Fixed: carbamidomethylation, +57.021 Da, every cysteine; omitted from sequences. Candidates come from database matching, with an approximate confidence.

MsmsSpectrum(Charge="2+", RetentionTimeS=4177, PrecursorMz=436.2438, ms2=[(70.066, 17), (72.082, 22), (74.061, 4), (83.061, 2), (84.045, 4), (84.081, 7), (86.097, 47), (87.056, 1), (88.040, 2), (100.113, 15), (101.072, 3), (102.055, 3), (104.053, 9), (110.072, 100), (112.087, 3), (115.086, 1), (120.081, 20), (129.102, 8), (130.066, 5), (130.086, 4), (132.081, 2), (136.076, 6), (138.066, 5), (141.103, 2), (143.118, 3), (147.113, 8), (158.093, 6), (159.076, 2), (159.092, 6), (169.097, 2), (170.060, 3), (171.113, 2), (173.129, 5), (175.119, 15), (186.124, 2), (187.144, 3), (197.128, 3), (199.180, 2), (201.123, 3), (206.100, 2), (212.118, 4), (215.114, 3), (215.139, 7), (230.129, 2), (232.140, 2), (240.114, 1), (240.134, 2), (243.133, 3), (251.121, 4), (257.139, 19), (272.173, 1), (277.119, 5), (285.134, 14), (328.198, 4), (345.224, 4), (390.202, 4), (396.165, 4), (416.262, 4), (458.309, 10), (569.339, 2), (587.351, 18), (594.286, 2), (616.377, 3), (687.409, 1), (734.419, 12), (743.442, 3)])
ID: HFEILGR
How sure: confident, 99%
Modifications: none; Calculated monoisotopic mass: 870.4712 Da; Precursor mass error: +2.1 ppm; Explained intensity: 63%; Backbone bonds with an ion: 6 of 6; Measured neutral mass: 870.473 Da; Order taken from the database: none
Annotation: [(84.045, "immonium E-H2O"), (86.097, "immonium L/I"), (102.055, "immonium E"), (110.072, "immonium H"), (112.087, "immonium R-NH3"), (120.081, "immonium F"), (143.118, "internal LG-CO"), (158.093, "y1-NH3"), (171.113, "internal LG"), (175.119, "y1"), (215.114, "y2-NH3"), (215.139, "internal EI-CO"), (232.140, "y2"), (243.133, "internal EI"), (257.139, "a2"), (277.119, "internal FE"), (285.134, "b2"), (328.198, "y3-NH3"), (345.224, "y3"), (390.202, "internal FEI"), (396.165, "b3-H2O"), (458.309, "y4"), (569.339, "y5-H2O"), (587.351, "y5"), (734.419, "y6")]

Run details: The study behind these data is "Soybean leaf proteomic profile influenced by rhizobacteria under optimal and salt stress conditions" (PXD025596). Derived from Glycine max. Conditions of this sample: material: leaf; setting: growth chamber, vermiculite; time: 28 days after planting. The peptides come from proteins digested with trypsin. The experiment used Q Exactive HF as its mass spectrometer.